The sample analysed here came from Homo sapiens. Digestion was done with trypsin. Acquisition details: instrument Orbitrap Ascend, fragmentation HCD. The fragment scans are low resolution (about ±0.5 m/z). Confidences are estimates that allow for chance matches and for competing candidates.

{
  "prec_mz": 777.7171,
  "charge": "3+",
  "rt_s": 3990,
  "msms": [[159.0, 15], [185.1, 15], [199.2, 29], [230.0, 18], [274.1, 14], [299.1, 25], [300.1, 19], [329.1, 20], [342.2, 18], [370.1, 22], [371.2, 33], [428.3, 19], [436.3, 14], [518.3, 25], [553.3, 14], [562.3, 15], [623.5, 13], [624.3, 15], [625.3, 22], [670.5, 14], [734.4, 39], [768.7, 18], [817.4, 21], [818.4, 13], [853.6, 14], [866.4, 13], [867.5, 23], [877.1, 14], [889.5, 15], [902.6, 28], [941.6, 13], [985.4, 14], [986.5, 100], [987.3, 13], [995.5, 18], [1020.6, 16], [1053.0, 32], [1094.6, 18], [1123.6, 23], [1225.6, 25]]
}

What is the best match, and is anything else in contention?
LIDWGLAEFYHPAQEYNVR[+10.0083] (prob. 0.99)

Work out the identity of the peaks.
y1 = 185.1, y7 = 889.5, y8 = 986.5, y9 = 1123.6, y9++ = 562.3, y13++ = 817.4, y15++ = 902.6, y16++ = 995.5, y17++ = 1053.0, b3 = 342.2, y9-H2O++ = 553.3, b15-H2O++ = 877.1, a2 = 199.2, y18-H2O+++ or y18-NH3+++ = 734.4, W immonium = 159.0

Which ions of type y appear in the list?
y1, y7, y8, y9, y13, y15, y16 and y17.

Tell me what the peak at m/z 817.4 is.
The peak at m/z 817.4 is assigned to y13++, which represents the last 13 residues (AEFYHPAQEYNVR), charge 2+.

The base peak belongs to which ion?
The annotation at m/z 986.5 is y8, which stands for the last 8 residues (PAQEYNVR), charge 1+.